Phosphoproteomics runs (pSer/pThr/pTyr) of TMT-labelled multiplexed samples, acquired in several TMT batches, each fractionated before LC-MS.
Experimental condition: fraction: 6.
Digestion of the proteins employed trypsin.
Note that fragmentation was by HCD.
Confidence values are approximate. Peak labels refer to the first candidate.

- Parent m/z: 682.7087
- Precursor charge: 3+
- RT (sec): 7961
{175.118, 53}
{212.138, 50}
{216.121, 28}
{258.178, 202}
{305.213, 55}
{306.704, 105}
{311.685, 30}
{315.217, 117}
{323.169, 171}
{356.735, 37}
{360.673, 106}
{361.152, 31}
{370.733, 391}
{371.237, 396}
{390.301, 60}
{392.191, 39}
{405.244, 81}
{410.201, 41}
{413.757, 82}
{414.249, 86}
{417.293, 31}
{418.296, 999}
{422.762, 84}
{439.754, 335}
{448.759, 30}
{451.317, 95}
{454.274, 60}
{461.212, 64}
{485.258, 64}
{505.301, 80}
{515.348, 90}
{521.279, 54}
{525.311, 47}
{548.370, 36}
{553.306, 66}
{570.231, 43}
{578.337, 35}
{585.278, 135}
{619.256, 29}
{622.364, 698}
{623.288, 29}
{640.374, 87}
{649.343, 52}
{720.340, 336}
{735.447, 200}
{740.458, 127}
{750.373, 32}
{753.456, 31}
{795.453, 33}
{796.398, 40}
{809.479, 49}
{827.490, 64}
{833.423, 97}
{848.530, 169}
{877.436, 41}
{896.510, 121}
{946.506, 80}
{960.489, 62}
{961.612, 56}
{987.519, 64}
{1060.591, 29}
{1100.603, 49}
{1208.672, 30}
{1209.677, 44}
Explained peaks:
418.296: b1
622.364: y6-H3PO4
371.237: y3
720.340: y6
735.447: y7-H3PO4
323.169: int(PPQ)
848.530: y8-H3PO4
740.458: b4
360.673: y6^2
833.423: y7
515.348: b2
946.506: y8
827.490: b5
987.519: b6
454.274: y4-H3PO4
390.301: a1
961.612: y9-H3PO4
305.213: tag ion
175.118: y1
809.479: b5-H2O
1100.603: b7
525.311: y5-H3PO4
1209.677: y11-H3PO4 13C
570.231: int(PPQSC[Carbamidomethyl])
410.201: int(PPQS)
361.152: int(SC[Carbamidomethyl]L)
1208.672: y11-H3PO4
311.685: y6-H3PO4^2
623.288: y5
Match: [TMTpro]-LPPQSC[Carbamidomethyl]LLLPAT[Phospho]PVR [0.99]
PTMs: a TMTpro tag on the N-terminus, carbamidomethylation on C6 and phosphorylation on T12 | Molecular formula: C83[13C]7H154N21[15N]2O26PS | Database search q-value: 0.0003 | Precursor neutral mass: 2045.104 Da